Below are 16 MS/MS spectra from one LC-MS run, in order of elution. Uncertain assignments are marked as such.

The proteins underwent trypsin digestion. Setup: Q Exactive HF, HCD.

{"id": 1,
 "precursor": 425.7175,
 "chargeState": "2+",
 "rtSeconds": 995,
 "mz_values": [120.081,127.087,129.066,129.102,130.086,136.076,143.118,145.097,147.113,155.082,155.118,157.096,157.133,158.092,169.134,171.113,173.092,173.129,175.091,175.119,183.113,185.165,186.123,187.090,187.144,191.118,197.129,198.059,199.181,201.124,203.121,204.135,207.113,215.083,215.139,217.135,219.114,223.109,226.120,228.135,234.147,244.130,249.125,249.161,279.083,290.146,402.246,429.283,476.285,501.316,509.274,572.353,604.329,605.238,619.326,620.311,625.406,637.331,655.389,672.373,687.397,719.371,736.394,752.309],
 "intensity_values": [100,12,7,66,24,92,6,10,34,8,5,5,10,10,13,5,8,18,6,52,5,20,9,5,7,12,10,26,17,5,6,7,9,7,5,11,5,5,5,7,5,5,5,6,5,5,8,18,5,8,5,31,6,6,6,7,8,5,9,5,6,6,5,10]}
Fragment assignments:
175.119  y1 +R
402.246  y3 +LN
501.316  y4 +V
572.353  y5 +A
279.083  b2 +M(ox)M
158.092  y1-NH3
215.083  b2-CH4SO
Candidate: M(ox)MAVLNR, 0.35; or MM(ox)AVLNR, 0.20; or something unlisted, 0.45
The fragments leave the site open.
Measured neutral mass: 849.420 Da

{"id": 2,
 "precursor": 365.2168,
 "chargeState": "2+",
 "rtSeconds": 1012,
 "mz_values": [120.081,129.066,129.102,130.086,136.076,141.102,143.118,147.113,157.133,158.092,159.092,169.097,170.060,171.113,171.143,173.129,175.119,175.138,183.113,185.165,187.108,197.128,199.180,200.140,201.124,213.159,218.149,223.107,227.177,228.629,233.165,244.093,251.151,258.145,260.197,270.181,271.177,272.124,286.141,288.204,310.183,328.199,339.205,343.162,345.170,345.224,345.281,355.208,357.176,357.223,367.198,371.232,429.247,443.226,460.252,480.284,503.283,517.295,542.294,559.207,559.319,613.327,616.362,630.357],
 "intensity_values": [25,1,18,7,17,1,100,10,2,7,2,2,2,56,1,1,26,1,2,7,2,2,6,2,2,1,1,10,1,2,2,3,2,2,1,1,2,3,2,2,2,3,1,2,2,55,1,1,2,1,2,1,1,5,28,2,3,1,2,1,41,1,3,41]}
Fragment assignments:
175.119  y1 +R
288.204  y2 +I
345.224  y3 +G
460.252  y4 +D
559.319  y5 +V
630.357  y6 +A
171.113  b2 +VA
270.181  b3 +V
158.092  y1-NH3
271.177  y2-NH3
328.199  y3-NH3
443.226  y4-NH3
542.294  y5-NH3
613.327  y6-NH3
367.198  b4-H2O
143.118  a2
272.124  internal VDG
286.141  internal AVD
343.162  internal AVDG
Candidate: VAVDGIR, 0.98
Backbone bonds with an ion: 6 of 6 | Measured neutral mass: 728.419 Da | Order not fixed by the main ion series: none

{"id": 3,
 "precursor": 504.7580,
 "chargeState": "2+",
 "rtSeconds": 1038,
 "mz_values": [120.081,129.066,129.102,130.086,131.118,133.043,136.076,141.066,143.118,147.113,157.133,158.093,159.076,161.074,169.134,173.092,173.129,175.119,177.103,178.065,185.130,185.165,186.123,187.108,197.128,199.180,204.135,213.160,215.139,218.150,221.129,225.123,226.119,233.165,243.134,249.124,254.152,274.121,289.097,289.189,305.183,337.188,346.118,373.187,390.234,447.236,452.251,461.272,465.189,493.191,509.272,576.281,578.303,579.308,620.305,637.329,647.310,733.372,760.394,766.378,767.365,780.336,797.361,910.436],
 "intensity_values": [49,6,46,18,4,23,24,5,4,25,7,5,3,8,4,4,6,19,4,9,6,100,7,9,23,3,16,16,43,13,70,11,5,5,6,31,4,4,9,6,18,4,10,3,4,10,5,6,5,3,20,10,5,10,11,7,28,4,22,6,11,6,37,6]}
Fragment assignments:
175.119  y1 +R
447.236  y4 +GNT
576.281  y5 +E
647.310  y6 +A
760.394  y7 +I
249.124  b2 +TF
158.093  y1-NH3
373.187  y3-NH3
221.129  a2
120.081  immonium F
Candidate: TFIAEGNTR, 0.75; or something unlisted, 0.25
Measured neutral mass: 1007.501 Da

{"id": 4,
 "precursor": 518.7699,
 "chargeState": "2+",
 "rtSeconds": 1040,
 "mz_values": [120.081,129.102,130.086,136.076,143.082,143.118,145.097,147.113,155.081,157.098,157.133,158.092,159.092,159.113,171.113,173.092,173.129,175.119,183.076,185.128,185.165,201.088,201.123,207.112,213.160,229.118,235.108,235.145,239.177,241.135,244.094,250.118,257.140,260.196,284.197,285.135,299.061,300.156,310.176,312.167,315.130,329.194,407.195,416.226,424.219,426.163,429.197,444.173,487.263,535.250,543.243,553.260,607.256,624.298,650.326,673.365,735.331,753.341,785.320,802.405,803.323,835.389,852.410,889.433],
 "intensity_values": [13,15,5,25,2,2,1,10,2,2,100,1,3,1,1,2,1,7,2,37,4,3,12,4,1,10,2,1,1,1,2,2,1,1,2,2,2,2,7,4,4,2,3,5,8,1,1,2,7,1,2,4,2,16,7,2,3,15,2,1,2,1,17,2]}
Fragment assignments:
147.113  y1 +K
310.176  y2 +Y
424.219  y3 +N
553.260  y4 +E
624.298  y5 +A
753.341  y6 +E
852.410  y7 +V
185.128  b2 +AI
284.197  b3 +V
129.102  y1-H2O
130.086  y1-NH3
407.195  y3-NH3
535.250  y4-H2O
735.331  y6-H2O
835.389  y7-NH3
157.133  a2
173.092  internal EA-CO
183.076  internal EA-H2O
185.165  internal IV-CO
201.088  internal EA
201.123  internal VE-CO
213.160  internal IV
229.118  internal VE
244.094  internal EN
300.156  internal VEA
315.130  internal AEN
429.197  internal VEAE
444.173  internal EAEN
136.076  immonium Y
Candidate: AIVEAENYK, 0.99
Backbone bonds with an ion: 7 of 8 | Measured neutral mass: 1035.525 Da | Order not fixed by the main ion series: A1-I2
Probably co-isolated: HFDGTTGSVYASPGR (3+), giving y1 175.119, b2 285.135, y3 329.194, y4 416.226, y5 487.263, y6 650.326

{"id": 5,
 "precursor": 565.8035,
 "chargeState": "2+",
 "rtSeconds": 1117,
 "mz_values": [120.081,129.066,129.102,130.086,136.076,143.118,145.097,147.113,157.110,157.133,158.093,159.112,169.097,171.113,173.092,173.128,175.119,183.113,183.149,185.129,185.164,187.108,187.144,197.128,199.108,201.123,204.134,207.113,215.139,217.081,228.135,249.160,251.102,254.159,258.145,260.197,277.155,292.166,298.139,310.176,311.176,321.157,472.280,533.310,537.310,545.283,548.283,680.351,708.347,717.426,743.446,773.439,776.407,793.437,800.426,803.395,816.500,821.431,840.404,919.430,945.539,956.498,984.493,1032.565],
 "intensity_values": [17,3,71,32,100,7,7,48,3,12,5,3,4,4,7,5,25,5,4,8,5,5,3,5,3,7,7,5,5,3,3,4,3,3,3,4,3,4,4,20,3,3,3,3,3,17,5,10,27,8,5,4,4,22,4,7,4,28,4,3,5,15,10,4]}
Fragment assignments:
147.113  y1 +K
310.176  y2 +Y
254.159  b2 +RP
545.283  b4 +YQ
708.347  b5 +Y
821.431  b6 +L
984.493  b7 +Y
129.102  y1-H2O
130.086  y1-NH3
292.166  y2-H2O
680.351  a5
793.437  a6
956.498  a7
249.160  internal YL-CO
277.155  internal YL
136.076  immonium Y
Candidate: RPYQYLYK, 0.80; or something unlisted, 0.20
Measured neutral mass: 1129.592 Da

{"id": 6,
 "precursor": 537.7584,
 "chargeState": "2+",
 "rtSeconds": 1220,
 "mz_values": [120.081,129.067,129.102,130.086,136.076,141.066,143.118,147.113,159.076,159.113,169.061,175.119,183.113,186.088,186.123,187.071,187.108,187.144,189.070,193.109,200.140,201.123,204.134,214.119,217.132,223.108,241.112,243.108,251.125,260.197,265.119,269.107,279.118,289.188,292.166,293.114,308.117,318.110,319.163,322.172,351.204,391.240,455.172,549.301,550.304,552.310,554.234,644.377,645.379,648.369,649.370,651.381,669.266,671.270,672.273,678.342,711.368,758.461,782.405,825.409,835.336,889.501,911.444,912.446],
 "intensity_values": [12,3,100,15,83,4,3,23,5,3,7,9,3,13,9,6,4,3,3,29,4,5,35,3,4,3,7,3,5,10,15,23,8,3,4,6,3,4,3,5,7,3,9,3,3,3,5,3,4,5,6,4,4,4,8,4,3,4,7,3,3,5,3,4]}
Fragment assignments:
147.113  y1 +K
204.134  y2 +G
351.204  y3 +F
711.368  y7
782.405  y8 +A
911.444  y9 +E
293.114  b2 +YE
129.102  y1-H2O
130.086  y1-NH3
186.123  y2-H2O
187.108  y2-NH3
265.119  a2
120.081  immonium F
136.076  immonium Y
Candidate: YEASSSVFGK, 0.90
Backbone bonds with an ion: 6 of 9 | Measured neutral mass: 1073.502 Da | Order not fixed by the main ion series: S4-V7

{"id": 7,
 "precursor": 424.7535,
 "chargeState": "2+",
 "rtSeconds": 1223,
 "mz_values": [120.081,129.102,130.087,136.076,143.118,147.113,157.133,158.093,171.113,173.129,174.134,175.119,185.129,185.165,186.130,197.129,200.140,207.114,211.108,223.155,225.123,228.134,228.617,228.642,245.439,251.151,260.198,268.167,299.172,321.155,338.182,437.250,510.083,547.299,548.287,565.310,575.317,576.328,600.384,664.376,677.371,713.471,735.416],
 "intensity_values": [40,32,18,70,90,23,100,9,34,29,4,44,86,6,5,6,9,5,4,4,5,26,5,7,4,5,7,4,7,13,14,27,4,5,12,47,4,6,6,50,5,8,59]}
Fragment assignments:
175.119  y1 +R
338.182  y2 +Y
437.250  y3 +V
565.310  y4 +Q
664.376  y5 +V
735.416  y6 +A
185.129  b2 +LA
158.093  y1-NH3
321.155  y2-NH3
547.299  y4-H2O
548.287  y4-NH3
157.133  a2
143.118  internal AV-CO
171.113  internal AV
200.140  internal VQ-CO
228.134  internal VQ
299.172  internal AVQ
136.076  immonium Y
186.130  b2 M+1
Candidate: LAVQVYR, 0.50; or IAVQVYR, 0.50
Mass alone cannot separate the I and L versions.
Measured neutral mass: 847.492 Da

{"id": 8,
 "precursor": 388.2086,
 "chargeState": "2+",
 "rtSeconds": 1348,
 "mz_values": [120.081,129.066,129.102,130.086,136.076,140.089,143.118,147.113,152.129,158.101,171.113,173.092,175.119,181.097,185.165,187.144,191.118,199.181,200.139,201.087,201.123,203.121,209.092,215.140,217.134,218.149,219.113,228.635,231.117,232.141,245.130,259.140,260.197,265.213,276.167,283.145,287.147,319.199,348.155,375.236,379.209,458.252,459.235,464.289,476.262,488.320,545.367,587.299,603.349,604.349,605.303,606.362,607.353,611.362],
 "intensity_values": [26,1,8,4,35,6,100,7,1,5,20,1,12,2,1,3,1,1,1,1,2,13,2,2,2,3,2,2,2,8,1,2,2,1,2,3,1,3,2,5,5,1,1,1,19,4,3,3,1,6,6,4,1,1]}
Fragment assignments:
175.119  y1 +R
232.141  y2 +G
379.209  y3 +F
476.262  y4 +P
605.303  y5 +E
171.113  b2 +GI
458.252  y4-H2O
459.235  y4-NH3
587.299  y5-H2O
143.118  a2
217.134  internal PF-CO
245.130  internal PF
120.081  immonium F
Candidate: GIEPFGR, 0.85; or something unlisted, 0.15
Backbone bonds with an ion: 5 of 6 | Measured neutral mass: 774.403 Da | Order not fixed by the main ion series: G1-I2

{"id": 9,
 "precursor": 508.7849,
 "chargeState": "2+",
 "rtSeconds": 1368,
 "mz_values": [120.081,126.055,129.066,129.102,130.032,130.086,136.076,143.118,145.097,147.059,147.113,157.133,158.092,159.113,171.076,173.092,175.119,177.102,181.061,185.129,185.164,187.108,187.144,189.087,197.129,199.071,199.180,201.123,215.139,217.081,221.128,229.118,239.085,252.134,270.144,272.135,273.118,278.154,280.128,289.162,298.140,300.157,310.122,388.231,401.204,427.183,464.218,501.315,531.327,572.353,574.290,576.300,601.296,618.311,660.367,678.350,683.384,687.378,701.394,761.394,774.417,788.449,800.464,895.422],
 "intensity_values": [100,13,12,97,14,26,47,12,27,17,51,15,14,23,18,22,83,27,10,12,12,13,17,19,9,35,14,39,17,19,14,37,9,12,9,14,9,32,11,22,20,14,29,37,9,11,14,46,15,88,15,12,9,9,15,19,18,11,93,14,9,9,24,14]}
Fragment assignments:
147.113  y1 +K
576.300  y6
788.449  y8 +LV
229.118  b2 +VE
129.102  y1-H2O
130.086  y1-NH3
201.123  a2
Candidate: VELVSGDGLK, 0.45; or something unlisted, 0.55
Measured neutral mass: 1015.555 Da

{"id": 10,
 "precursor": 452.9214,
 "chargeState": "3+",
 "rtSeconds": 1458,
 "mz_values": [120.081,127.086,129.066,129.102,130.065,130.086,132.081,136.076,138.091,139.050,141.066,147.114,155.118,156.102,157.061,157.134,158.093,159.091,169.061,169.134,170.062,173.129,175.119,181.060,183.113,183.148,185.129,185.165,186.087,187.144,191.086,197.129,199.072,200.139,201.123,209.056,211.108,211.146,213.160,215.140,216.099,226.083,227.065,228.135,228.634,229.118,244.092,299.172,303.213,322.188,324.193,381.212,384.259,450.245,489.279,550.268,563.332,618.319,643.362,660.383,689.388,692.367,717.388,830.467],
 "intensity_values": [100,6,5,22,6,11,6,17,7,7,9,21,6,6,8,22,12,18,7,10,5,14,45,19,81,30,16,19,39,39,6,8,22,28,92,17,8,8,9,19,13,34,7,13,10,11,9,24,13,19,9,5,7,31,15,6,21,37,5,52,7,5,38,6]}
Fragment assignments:
175.119  y1 +R
303.213  y2 +K
489.279  y4 +GE
618.319  y5 +E
717.388  y6 +V
830.467  y7 +I
229.118  b2 +EV
158.093  y1-NH3
211.108  b2-H2O
324.193  b3-H2O
201.123  a2
299.172  internal LAN
Candidate: EVLANIVEGEKR, 0.95
Backbone bonds with an ion: 7 of 11 | Measured neutral mass: 1355.742 Da | Order not fixed by the main ion series: E1-V2, L3-N5, G9-E10

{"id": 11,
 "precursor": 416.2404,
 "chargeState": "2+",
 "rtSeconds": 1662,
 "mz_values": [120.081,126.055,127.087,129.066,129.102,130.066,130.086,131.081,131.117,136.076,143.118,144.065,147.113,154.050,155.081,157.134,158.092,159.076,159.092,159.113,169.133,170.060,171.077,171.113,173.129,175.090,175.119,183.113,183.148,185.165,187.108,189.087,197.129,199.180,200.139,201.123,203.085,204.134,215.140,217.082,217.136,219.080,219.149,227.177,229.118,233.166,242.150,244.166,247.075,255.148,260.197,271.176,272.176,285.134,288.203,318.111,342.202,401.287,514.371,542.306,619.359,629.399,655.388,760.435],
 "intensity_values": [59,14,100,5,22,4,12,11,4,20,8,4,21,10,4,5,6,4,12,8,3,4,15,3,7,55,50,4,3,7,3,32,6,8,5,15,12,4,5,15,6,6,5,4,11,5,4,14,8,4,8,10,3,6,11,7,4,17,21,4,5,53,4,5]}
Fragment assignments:
175.119  y1 +R
288.203  y2 +I
401.287  y3 +I
514.371  y4 +I
629.399  y5 +D
760.435  y6 +M
203.085  b2 +AM
318.111  b3 +D
158.092  y1-NH3
271.176  y2-NH3
175.090  a2
342.202  internal DII
Candidate: AMDIIIR, 0.98
Backbone bonds with an ion: 6 of 6 | Measured neutral mass: 830.466 Da | Order not fixed by the main ion series: none

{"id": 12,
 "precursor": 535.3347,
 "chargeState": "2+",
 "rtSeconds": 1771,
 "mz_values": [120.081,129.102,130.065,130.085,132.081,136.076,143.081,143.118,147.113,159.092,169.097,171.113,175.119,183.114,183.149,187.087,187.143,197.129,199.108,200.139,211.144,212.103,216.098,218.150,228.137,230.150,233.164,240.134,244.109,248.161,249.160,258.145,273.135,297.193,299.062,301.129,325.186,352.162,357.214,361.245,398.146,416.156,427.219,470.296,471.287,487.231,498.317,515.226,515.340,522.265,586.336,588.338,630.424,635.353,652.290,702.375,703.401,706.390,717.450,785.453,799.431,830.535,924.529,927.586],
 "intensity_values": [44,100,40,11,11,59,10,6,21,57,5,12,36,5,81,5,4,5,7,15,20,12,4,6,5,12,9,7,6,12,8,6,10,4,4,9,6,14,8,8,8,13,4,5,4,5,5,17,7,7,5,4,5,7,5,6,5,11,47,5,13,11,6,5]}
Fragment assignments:
147.113  y1 +K
248.161  y2 +T
361.245  y3 +L
630.424  y6 +GLV
717.450  y7 +S
830.535  y8 +I
927.586  y9 +P
143.081  b2 +AA
240.134  b3 +P
129.102  y1-H2O
130.085  y1-NH3
230.150  y2-H2O
Candidate: AAPISGLVLTK, 0.95
Backbone bonds with an ion: 7 of 10 | Measured neutral mass: 1068.655 Da | Order not fixed by the main ion series: G6-V8
Probably co-isolated: VDHIGIAVPNLQEAK (3+), giving y2 218.150, b3 352.162, b5 522.265, y5 588.338, b6 635.353, y6 702.375, b7 706.390, y7 799.431

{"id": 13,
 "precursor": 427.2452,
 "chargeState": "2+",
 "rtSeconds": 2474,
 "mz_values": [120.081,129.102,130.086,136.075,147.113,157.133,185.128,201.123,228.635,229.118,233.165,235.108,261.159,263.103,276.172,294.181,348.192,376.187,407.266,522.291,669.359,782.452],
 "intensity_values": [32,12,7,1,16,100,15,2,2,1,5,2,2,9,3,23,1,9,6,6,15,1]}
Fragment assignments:
147.113  y1 +K
294.181  y2 +F
407.266  y3 +I
522.291  y4 +D
669.359  y5 +F
782.452  y6 +L
185.128  b2 +AL
129.102  y1-H2O
130.086  y1-NH3
276.172  y2-H2O
157.133  a2
201.123  internal DI-CO
229.118  internal DI
233.165  internal LF-CO
235.108  internal FD-CO
261.159  internal LF
263.103  internal FD
376.187  internal LFD
120.081  immonium F
Candidate: ALFDIFK, 0.98
Backbone bonds with an ion: 6 of 6 | Measured neutral mass: 852.476 Da | Order not fixed by the main ion series: none

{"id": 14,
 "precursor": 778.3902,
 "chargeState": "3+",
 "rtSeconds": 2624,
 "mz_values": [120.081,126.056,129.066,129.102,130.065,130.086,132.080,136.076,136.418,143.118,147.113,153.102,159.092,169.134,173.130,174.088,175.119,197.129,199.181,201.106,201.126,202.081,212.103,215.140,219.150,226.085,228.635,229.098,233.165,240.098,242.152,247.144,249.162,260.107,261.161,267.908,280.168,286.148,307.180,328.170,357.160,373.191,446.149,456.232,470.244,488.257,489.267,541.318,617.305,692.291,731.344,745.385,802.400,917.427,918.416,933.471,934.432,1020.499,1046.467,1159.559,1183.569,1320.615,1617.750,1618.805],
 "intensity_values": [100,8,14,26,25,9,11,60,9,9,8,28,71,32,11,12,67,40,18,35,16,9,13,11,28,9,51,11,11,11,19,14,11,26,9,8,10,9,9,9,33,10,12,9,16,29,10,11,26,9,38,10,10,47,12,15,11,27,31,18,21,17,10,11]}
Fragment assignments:
175.119  y1 +R
745.385  y6
933.471  y8 +MG
1020.499  y9 +S
1183.569  y10 +Y
1320.615  y11 +H
197.129  b2 +VP
328.170  b3 +M
456.232  b4 +Q
169.134  a2
357.160  internal PMQ
373.191  internal MQI
470.244  internal PMQI
120.081  immonium F
136.076  immonium Y
159.092  immonium W
Candidate: VPMQIFPSIHYSMGGIWVDR, 0.90
Backbone bonds with an ion: 9 of 19 | Measured neutral mass: 2332.149 Da | Order not fixed by the main ion series: V1-P2, I5-I9, M13-G14, G15-D19

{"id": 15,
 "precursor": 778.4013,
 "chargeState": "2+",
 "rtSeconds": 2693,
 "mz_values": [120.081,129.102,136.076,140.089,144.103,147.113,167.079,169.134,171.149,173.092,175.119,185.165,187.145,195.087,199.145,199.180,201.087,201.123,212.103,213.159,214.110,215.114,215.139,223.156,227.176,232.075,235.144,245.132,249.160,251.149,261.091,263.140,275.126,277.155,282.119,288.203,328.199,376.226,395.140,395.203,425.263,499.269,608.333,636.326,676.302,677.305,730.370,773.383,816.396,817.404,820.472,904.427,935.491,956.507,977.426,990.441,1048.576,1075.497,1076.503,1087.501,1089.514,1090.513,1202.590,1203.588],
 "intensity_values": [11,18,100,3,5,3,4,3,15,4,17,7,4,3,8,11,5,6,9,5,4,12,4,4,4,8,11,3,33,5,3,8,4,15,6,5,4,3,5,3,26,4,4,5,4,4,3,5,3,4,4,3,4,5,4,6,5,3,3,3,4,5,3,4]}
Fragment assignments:
175.119  y1 +R
820.472  y7
935.491  y8 +D
1048.576  y9 +L
232.075  b2 +AC(cam)
395.140  b3 +Y
120.081  immonium F
136.076  immonium Y
Candidate: AC(cam)YILDSFNLLAR, 0.70; or something unlisted, 0.30
Measured neutral mass: 1554.788 Da

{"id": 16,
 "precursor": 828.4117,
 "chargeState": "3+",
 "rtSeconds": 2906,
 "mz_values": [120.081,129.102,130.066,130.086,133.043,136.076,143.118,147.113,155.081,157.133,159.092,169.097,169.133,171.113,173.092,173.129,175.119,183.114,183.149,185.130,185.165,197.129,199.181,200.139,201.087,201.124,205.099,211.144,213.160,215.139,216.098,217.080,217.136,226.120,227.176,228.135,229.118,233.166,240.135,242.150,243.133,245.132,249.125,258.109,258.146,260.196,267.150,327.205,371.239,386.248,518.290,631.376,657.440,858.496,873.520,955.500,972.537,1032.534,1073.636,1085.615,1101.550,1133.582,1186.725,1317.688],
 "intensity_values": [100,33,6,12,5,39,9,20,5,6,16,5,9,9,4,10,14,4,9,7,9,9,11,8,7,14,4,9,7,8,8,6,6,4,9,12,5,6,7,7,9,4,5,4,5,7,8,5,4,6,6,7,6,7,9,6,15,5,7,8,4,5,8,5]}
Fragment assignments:
147.113  y1 +K
260.196  y2 +I
518.290  y4 +EE
631.376  y5 +L
858.496  y7 +NL
972.537  y8 +N
1085.615  y9 +I
258.146  b2 +EK
129.102  y1-H2O
130.086  y1-NH3
955.500  y8-NH3
240.135  b2-H2O
120.081  immonium F
Candidate: EKETVTMDTDTFINNLLEEIK, 0.90
Backbone bonds with an ion: 8 of 20 | Measured neutral mass: 2482.213 Da | Order not fixed by the main ion series: E1-K2, E3-F12, N15-L16